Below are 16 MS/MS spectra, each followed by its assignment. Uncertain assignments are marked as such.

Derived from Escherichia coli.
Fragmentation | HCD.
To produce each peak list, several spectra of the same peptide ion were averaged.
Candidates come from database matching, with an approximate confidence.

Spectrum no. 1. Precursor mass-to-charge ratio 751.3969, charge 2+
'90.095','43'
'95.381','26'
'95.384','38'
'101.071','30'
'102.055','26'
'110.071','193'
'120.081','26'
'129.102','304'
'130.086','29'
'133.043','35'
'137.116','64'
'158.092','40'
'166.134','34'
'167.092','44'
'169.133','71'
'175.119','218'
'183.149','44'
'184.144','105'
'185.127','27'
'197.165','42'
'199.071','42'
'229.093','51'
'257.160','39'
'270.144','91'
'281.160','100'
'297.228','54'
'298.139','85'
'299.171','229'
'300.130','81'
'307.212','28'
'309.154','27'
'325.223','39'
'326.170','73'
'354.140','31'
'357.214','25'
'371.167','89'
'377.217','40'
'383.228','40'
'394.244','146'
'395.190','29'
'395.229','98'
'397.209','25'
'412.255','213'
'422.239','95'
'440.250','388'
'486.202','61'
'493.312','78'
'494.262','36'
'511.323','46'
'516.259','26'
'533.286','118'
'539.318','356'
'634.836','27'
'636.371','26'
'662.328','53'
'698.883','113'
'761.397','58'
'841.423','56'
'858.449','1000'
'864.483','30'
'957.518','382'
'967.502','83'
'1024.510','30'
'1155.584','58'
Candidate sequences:
1. KLDM(cam)VPVEC(cam)VVR (confidence 95%)
Theoretical neutral mass: 1500.7793 Da
Fragment ions: 102.055 = E immonium | 133.043 = C(cam) immonium | 158.092 = y1-NH3+ | 175.119 = y1+ | 257.160 = y2-NH3+ | 326.170 = PVE internal | 357.214 = b3+ | 486.202 = PVEC(cam) internal | 516.259 = y4-NH3+ | 533.286 = y4+ | 662.328 = y5+ | 761.397 = y6+ | 841.423 = y7-NH3+ | 858.449 = y7+ | 957.518 = y8+

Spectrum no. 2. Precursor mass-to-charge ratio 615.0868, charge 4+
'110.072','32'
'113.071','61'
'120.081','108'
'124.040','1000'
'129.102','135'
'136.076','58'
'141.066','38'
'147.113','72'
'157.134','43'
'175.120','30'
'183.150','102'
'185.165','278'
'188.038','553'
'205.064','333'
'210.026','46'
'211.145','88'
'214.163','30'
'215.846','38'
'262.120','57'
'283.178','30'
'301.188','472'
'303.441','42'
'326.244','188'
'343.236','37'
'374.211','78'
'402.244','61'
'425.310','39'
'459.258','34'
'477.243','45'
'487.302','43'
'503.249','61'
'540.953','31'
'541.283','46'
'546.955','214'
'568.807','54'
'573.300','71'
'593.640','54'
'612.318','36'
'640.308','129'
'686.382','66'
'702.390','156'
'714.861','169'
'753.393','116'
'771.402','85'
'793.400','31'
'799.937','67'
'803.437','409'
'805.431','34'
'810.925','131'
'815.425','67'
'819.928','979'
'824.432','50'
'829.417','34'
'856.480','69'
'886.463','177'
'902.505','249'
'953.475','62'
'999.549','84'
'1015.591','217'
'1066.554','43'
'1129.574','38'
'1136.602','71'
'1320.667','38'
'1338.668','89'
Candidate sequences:
1. QC(cam)AQLHAAGHRIVIVTSGAIAAGR (confidence 90%)
Theoretical neutral mass: 2456.3183 Da
Fragment ions: 110.072 = H immonium | 175.120 = y1+ | 374.211 = y4+ | 487.302 = y5+ | 702.390 = y8+ | 803.437 = y9+ | 902.505 = y10+ | 1015.591 = y11+

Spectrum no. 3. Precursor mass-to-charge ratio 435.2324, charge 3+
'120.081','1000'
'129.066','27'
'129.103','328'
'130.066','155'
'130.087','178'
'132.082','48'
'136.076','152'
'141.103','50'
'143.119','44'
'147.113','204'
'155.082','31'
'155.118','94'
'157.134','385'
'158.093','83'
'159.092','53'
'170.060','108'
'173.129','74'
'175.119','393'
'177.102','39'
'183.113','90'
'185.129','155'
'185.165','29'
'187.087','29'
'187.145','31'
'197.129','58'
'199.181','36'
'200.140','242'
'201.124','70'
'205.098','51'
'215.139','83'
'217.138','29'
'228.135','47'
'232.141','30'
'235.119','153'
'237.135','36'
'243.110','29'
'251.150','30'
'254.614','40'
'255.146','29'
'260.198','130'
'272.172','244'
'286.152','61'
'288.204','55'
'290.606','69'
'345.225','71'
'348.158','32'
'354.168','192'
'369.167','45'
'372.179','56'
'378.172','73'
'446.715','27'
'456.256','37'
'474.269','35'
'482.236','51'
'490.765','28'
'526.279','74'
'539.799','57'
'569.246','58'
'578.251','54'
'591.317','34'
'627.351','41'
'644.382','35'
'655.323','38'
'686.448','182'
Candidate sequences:
1. HPHVELCDLLK (confidence 99%)
Theoretical neutral mass: 1302.6754 Da
Fragment ions: 129.103 = y1-H2O+ | 130.087 = y1-NH3+ | 147.113 = y1+ | 187.145 = y3++ | 235.119 = b2+ | 260.198 = y2+ | 354.168 = b3-H2O+ | 372.179 = b3+ | 591.317 = y5+

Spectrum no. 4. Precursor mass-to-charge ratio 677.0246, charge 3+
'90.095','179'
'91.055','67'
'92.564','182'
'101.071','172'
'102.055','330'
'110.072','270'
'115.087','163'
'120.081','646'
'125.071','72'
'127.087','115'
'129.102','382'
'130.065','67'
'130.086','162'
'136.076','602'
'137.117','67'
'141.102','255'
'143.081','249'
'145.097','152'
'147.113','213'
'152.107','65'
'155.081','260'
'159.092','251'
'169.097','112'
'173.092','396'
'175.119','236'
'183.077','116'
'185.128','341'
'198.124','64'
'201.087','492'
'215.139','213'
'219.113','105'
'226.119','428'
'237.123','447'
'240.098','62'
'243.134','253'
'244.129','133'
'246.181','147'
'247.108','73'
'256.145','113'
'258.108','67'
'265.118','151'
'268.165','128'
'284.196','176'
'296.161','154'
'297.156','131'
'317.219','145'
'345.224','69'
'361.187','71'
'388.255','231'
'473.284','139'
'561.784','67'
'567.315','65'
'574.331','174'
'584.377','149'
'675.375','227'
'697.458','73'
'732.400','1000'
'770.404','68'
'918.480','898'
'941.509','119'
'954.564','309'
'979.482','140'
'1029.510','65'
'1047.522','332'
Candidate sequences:
1. VAAYGAK(+8)EALEWGTTGAGLR (confidence 90%)
Theoretical neutral mass: 2028.0520 Da
Fragment ions: 102.055 = E immonium | 136.076 = Y immonium | 159.092 = W immonium | 175.119 = y1+ | 345.224 = y3+ | 473.284 = y5+ | 574.331 = y6+ | 675.375 = y7+ | 732.400 = y8+ | 918.480 = y9+ | 1029.510 = y10-H2O+ | 1047.522 = y10+

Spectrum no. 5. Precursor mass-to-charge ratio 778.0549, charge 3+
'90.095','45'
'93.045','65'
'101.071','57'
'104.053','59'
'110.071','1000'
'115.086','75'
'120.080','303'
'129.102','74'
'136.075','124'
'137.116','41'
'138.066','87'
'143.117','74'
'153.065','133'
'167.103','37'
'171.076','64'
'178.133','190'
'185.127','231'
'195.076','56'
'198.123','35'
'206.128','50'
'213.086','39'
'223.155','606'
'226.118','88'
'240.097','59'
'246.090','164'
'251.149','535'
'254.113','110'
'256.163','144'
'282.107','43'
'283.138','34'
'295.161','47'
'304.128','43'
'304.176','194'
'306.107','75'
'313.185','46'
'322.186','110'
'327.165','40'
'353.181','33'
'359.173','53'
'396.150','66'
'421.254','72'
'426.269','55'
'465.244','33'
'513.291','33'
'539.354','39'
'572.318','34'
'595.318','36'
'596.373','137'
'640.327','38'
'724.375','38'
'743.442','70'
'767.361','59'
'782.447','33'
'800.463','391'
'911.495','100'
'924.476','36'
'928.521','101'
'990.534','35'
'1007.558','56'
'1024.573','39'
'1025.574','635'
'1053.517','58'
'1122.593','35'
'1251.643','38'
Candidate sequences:
1. HLAVSSFSM(cam)ENPQGFGLLQR(cam) (confidence 55%)
Fragment ions: 101.071 = Q immonium | 104.053 = M immonium | 110.071 = H immonium | 120.080 = F immonium | 223.155 = a2+ | 251.149 = b2+ | 283.138 = PQG internal | 304.176 = b3-H2O+ | 322.186 = b3+ | 421.254 = b4+ | 595.318 = b6+ | 724.375 = b7-H2O+

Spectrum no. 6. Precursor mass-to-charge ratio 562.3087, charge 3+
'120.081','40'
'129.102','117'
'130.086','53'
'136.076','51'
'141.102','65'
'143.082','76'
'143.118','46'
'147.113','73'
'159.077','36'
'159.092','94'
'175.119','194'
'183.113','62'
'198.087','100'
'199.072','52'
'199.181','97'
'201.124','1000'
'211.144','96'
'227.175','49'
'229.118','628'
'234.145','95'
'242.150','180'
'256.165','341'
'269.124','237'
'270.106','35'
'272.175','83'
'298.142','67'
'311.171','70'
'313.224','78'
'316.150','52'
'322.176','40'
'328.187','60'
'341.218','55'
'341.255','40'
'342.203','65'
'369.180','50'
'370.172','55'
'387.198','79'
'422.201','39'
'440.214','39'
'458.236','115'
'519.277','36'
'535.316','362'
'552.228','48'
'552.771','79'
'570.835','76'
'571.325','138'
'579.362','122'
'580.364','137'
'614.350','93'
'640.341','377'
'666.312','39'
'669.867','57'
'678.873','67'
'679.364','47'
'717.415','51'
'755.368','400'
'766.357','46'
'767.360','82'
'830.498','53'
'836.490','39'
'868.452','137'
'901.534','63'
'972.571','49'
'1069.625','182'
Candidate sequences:
1. DLVESAPAALKEGVSK(pam) (confidence 60%)
Fragment ions: 201.124 = a2+ | 229.118 = b2+ | 256.165 = AAL internal | 298.142 = VES-H2O internal | 311.171 = APAA internal | 313.224 = ALK internal | 316.150 = VES internal | 328.187 = b3+ | 342.203 = LVE internal | 571.325 = y11++ | 679.364 = y13++

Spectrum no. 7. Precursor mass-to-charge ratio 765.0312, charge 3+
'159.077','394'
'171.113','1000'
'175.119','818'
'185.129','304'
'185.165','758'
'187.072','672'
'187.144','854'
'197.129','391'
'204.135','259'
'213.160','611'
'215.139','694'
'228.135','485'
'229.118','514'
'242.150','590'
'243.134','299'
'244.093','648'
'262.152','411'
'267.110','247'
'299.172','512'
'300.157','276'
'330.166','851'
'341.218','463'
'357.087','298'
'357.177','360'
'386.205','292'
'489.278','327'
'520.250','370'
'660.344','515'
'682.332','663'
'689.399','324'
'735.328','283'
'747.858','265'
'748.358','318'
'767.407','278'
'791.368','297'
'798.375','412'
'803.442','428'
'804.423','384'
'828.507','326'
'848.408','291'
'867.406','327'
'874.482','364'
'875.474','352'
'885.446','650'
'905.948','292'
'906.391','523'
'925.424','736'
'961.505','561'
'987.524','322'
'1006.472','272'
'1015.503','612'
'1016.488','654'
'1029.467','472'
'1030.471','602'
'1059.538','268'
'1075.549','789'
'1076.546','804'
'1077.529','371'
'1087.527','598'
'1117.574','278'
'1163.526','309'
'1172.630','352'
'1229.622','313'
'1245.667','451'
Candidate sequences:
1. VETTDGVVQ(deam)LSGTVDSQAQSDR (confidence 90%)
Theoretical neutral mass: 2292.0717 Da
Fragment ions: 175.119 = y1+ | 229.118 = b2+ | 330.166 = b3+ | 682.332 = y13++ | 791.368 = y7+ | 906.391 = y8+ | 1163.526 = y11+

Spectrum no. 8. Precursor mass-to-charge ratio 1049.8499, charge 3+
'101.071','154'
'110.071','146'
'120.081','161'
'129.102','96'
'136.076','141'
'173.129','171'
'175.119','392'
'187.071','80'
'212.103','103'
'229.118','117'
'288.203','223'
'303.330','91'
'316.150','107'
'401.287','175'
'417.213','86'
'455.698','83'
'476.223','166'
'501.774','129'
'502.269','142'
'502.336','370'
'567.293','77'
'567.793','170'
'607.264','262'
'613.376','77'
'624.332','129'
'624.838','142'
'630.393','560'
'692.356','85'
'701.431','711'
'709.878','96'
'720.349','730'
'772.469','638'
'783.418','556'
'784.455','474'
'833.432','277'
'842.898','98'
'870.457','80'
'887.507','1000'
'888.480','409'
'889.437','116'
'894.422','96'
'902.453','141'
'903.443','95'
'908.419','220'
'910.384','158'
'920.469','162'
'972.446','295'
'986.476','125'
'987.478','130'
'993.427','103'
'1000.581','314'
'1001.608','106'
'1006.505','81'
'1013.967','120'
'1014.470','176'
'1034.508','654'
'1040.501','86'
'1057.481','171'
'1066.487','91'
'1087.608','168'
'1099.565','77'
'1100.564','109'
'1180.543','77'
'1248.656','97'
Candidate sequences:
1. GRFDMIISNPPFHDGM(ox)QTSLDAAQTLIR (confidence 99%)
Theoretical neutral mass: 3146.5277 Da
Fragment ions: 101.071 = Q immonium | 110.071 = H immonium | 120.081 = F immonium | 175.119 = y1+ | 187.071 = DA internal | 212.103 = NP internal | 229.118 = LD internal | 288.203 = y2+ | 316.150 = SLD internal | 401.287 = y3+ | 476.223 = b4+ | 502.336 = y4+ | 607.264 = b5+ | 630.393 = y5+ | 692.356 = a6+ | 701.431 = y6+ | 720.349 = b6+ | 772.469 = y7+ | 833.432 = b7+ | 842.898 = b15++ | 870.457 = y8-NH3+ | 902.453 = b8-H2O+ | 903.443 = b8-NH3+ | 920.469 = b8+ | 1000.581 = y9+ | 1006.505 = a9+ | 1034.508 = b9+ | 1087.608 = y10+

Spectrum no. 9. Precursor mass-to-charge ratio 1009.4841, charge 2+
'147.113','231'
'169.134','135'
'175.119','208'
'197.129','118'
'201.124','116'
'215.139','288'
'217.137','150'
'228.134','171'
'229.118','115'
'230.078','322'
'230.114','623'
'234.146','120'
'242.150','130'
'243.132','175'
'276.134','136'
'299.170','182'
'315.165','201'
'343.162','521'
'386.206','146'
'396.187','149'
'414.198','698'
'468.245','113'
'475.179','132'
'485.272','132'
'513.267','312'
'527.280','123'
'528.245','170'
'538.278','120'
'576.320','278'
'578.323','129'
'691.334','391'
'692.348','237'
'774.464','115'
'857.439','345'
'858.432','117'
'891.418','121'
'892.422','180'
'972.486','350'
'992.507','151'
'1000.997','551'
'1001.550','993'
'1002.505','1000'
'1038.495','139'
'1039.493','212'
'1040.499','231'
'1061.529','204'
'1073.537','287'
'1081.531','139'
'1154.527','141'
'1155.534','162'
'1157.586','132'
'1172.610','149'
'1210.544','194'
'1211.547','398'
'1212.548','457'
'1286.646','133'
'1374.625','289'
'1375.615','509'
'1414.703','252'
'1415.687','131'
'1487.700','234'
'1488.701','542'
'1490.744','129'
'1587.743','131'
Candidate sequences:
1. LM(ox)DDLGANVTPAIYYMSK (confidence 99%)
Theoretical neutral mass: 2016.9537 Da
Fragment ions: 147.113 = y1+ | 197.129 = b2-CH4SO+ | 234.146 = y2+ | 242.150 = LGA internal | 315.165 = NVT internal | 386.206 = ANVT internal | 528.245 = y4+ | 857.439 = y7-H2O+ | 858.432 = y7-H2O+ M+1 | 972.486 = y8+ | 1073.537 = y9+ | 1172.610 = y10+ | 1286.646 = y11+ | 1414.703 = y13+ | 1415.687 = y13+ M+1 | 1490.744 = b14+

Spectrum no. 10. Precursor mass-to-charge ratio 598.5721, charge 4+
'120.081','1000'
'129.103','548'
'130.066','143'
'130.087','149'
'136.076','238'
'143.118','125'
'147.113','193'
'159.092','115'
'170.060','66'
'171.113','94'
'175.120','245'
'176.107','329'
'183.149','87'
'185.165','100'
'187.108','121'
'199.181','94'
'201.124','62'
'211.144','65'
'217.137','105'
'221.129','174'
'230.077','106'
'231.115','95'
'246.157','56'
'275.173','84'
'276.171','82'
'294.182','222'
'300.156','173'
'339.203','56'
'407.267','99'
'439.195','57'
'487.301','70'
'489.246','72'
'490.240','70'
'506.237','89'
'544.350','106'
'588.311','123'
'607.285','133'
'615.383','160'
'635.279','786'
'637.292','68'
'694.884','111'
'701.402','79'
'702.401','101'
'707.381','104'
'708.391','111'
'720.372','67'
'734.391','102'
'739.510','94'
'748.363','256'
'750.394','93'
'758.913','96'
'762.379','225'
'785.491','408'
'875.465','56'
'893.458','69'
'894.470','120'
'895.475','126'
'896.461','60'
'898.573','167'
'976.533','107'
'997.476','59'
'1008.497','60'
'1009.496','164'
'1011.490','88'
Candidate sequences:
1. RYEGEII(me)QSDRPGENILLFK (confidence 90%)
Theoretical neutral mass: 2390.2594 Da
Fragment ions: 120.081 = F immonium | 129.103 = y1-H2O+ | 130.087 = y1-NH3+ | 136.076 = Y immonium | 147.113 = y1+ | 276.171 = y2-H2O+ | 294.182 = y2+ | 300.156 = GEI internal | 407.267 = y3+ | 506.237 = b4+ | 607.285 = a5+ | 635.279 = b5+ | 694.884 = y12++ | 720.372 = a6+ | 748.363 = b6+ | 750.394 = y13-NH3++ | 758.913 = y13++ | 875.465 = b7+

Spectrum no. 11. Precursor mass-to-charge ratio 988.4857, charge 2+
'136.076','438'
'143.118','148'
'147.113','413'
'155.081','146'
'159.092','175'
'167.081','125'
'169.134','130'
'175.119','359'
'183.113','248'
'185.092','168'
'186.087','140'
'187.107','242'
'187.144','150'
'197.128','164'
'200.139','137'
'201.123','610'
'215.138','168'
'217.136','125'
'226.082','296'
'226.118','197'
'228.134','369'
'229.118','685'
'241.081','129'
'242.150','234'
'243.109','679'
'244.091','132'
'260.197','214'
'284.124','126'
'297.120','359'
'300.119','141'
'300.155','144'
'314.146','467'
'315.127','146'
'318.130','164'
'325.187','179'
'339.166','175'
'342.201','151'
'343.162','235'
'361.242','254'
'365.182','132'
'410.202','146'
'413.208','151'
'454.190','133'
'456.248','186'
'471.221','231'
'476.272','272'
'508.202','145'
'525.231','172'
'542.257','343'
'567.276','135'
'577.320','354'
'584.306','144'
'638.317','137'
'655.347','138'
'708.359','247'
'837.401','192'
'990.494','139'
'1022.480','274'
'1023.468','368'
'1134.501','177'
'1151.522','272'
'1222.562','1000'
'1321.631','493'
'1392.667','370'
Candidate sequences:
1. IDLNQAVAQGQ(deam)EMTDTLK (confidence 95%)
Theoretical neutral mass: 1974.9568 Da
Fragment ions: 147.113 = y1+ | 186.087 = QG internal | 187.144 = TL-CO internal | 197.128 = TL-H2O internal | 200.139 = LN-CO internal | 201.123 = a2+ | 215.138 = TL internal | 228.134 = LN internal | 229.118 = b2+ | 242.150 = AVA internal | 243.109 = NQ internal | 260.197 = y2+ | 300.119 = TDT-H2O internal | 314.146 = NQA internal | 315.127 = QGQ(deam) internal | 318.130 = TDT internal | 342.201 = b3+ | 343.162 = DLN internal | 361.242 = y3+ | 413.208 = NQAV internal | 456.248 = b4+ | 471.221 = DLNQ internal | 476.272 = y4+ | 567.276 = b5-NH3+ | 577.320 = y5+ | 584.306 = b5+ | 638.317 = b6-NH3+ | 655.347 = b6+ | 708.359 = y6+ | 837.401 = y7+ | 1023.468 = y9+ | 1134.501 = y10-NH3+ | 1151.522 = y10+ | 1222.562 = y11+ | 1321.631 = y12+ | 1392.667 = y13+

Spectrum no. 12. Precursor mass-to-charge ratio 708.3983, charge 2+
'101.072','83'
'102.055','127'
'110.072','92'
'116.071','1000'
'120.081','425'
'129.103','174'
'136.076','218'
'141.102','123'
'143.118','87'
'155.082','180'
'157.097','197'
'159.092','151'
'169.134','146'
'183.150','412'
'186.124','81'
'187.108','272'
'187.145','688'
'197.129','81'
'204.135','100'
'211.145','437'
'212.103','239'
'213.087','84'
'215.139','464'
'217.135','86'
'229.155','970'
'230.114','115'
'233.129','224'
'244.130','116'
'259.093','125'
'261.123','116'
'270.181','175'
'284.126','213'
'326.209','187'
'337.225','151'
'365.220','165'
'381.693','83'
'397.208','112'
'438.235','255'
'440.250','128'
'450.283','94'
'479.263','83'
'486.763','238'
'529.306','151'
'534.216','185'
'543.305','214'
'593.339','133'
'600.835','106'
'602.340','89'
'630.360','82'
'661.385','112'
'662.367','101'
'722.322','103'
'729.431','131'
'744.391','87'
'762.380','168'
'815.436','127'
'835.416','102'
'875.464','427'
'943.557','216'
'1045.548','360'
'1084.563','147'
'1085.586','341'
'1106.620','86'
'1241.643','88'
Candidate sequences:
1. (ac)-GLPYTIVNQALGK (confidence 90%)
Theoretical neutral mass: 1414.7820 Da
Fragment ions: 101.072 = Q immonium | 129.103 = y1-H2O+ | 136.076 = Y immonium | 186.124 = y2-H2O+ | 187.108 = y2-NH3+ | 204.135 = y2+ | 365.220 = y7++ | 593.339 = y11-H2O++ | 602.340 = y11++ | 630.360 = y6+ | 729.431 = y7+ | 943.557 = y9+ | 1106.620 = y10+

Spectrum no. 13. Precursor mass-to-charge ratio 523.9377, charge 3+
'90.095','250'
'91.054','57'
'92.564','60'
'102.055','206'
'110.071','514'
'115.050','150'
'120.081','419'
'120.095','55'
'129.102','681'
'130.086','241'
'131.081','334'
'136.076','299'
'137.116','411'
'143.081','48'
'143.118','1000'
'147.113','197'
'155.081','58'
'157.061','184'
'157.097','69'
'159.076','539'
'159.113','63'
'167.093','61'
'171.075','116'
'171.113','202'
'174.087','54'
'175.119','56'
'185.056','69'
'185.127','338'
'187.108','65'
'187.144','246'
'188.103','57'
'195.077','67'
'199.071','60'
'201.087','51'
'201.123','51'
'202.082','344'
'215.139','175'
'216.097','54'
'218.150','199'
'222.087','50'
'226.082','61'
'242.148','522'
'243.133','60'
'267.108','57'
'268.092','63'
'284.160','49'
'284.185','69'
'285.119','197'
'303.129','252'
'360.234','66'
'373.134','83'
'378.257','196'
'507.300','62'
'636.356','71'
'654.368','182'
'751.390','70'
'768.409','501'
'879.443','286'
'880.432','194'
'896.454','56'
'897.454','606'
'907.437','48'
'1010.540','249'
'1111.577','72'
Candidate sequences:
1. TGVSNTLENEFK(+8)GR(+10) (confidence 99%)
Theoretical neutral mass: 1568.7914 Da
Fragment ions: 102.055 = E immonium | 120.081 = F immonium | 131.081 = a2+ | 159.076 = b2+ | 185.127 = y1+ | 242.148 = y2+ | 285.119 = SNT-H2O internal | 303.129 = SNT internal | 373.134 = ENE internal | 378.257 = y3+ | 636.356 = y5-H2O+ | 654.368 = y5+ | 751.390 = y6-NH3+ | 768.409 = y6+ | 879.443 = y7-H2O+ | 880.432 = y7-NH3+ | 897.454 = y7+ | 1010.540 = y8+ | 1111.577 = y9+

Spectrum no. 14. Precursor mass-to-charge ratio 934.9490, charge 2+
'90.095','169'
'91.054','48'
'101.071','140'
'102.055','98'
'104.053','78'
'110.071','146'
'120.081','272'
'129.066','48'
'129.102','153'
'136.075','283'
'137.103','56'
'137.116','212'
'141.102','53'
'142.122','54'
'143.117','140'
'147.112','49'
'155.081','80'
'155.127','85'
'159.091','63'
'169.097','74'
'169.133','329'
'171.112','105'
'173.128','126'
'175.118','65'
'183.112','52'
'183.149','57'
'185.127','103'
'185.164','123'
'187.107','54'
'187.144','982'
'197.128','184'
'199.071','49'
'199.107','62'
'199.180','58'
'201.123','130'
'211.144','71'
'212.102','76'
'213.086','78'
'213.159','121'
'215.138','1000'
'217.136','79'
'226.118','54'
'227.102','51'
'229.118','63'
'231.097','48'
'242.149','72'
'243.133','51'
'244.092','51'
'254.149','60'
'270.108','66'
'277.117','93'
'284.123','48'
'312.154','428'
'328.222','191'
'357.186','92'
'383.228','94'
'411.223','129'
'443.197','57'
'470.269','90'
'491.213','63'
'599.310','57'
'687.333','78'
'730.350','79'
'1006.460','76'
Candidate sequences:
1. TIIMPVDVF(deam)EMELSDK(deam) (confidence 60%)
Fragment ions: 102.055 = E immonium | 104.053 = M immonium | 120.081 = F immonium | 187.144 = a2+ | 197.128 = b2-H2O+ | 215.138 = b2+ | 312.154 = PVD internal | 328.222 = b3+ | 411.223 = PVDV internal | 443.197 = MPVD internal

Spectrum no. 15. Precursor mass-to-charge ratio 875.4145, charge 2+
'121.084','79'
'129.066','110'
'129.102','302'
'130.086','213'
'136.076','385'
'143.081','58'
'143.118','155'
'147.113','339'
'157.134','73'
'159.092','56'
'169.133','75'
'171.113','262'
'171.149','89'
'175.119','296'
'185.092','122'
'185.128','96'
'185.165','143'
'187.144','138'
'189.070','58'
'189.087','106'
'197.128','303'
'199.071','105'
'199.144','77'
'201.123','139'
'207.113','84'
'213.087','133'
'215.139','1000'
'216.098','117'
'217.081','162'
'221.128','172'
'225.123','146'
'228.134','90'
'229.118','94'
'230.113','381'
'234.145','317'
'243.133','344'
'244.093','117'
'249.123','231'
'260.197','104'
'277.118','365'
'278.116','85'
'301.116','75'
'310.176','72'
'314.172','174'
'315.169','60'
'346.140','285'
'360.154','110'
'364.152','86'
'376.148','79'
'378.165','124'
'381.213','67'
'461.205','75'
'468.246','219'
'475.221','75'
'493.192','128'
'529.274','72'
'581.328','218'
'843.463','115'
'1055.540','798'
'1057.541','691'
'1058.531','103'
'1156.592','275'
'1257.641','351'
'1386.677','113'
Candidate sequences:
1. NTF(deam)ETTPDYVLSAYK (confidence 99%)
Theoretical neutral mass: 1748.8145 Da
Fragment ions: 129.102 = y1-H2O+ | 130.086 = y1-NH3+ | 136.076 = Y immonium | 147.113 = y1+ | 199.071 = b2-NH3+ | 216.098 = b2+ | 310.176 = y2+ | 346.140 = b3-H2O+ | 364.152 = b3+ | 376.148 = PDY internal | 378.165 = DYV internal | 381.213 = y3+ | 468.246 = y4+ | 475.221 = PDYV internal | 493.192 = b4+ | 581.328 = y5+ | 843.463 = y7+ | 1055.540 = y9+ | 1156.592 = y10+ | 1257.641 = y11+ | 1386.677 = y12+

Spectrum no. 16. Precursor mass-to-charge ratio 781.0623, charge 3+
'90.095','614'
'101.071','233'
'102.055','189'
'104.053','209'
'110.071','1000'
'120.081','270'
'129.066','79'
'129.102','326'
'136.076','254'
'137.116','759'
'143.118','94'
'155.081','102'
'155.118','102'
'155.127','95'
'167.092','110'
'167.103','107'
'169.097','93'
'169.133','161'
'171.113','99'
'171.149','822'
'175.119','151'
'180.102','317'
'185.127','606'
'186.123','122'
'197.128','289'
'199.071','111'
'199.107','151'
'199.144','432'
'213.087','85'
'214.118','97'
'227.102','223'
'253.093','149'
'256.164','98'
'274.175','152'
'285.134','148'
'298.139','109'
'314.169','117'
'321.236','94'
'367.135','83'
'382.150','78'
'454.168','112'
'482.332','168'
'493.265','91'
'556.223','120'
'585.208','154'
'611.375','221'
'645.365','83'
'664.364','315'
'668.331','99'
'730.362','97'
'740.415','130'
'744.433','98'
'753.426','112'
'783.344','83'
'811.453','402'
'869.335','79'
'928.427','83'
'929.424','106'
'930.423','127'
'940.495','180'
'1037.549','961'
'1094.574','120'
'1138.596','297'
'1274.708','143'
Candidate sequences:
1. VVMSNHDFHK(+8)TPEAEEIIAR(+10) (confidence 99%)
Theoretical neutral mass: 2340.1651 Da
Fragment ions: 102.055 = E immonium | 104.053 = M immonium | 110.071 = H immonium | 120.081 = F immonium | 171.113 = TP-CO internal | 171.149 = a2+ | 185.127 = y1+ | 199.107 = TP internal | 199.144 = b2+ | 227.102 = PE internal | 253.093 = HD internal | 256.164 = y2+ | 274.175 = HK(+8) internal | 285.134 = FH internal | 298.139 = PEA internal | 367.135 = NHD internal | 454.168 = SNHD internal | 482.332 = y4+ | 556.223 = PEAEE internal | 611.375 = y5+ | 740.415 = y6+ | 783.344 = b7+ | 811.453 = y7+ | 940.495 = y8+ | 1037.549 = y9+ | 1138.596 = y10+ | 1274.708 = y11+